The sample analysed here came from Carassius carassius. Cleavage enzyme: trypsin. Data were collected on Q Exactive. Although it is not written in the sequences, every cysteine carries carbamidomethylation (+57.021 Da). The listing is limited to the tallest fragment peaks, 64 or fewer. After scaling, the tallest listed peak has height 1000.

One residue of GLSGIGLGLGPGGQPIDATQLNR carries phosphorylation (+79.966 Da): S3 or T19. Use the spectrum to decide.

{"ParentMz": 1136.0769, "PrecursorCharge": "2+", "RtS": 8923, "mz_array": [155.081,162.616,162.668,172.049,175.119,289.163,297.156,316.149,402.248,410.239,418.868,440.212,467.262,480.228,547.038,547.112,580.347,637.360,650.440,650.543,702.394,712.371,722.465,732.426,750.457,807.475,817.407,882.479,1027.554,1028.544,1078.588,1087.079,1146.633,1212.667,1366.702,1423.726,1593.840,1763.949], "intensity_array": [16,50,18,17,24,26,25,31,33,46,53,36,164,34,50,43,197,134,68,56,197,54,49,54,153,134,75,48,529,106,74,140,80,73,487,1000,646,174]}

y9 at 1027.554, y14 at 1423.726 and y16 at 1593.840: consistent with S3, not with T19. Site assignment: S3 (GLS[Phospho]GIGLGLGPGGQPIDATQLNR).

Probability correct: 99%
Identified fragments: 155.081 int(GP), 175.119 y1, 289.163 y2, 297.156 b4-H3PO4, 402.248 y3, 410.239 b5-H3PO4, 467.262 b6-H3PO4, 580.347 b7-H3PO4, 637.360 b8-H3PO4, 702.394 y6, 712.371 y14^2, 750.457 b9-H3PO4, 807.475 b10-H3PO4, 817.407 y7, 882.479 y18^2, 1027.554 y9, 1087.079 parent-H3PO4^2, 1146.633 b14-H3PO4, 1366.702 y13, 1423.726 y14, 1593.840 y16, 1763.949 y18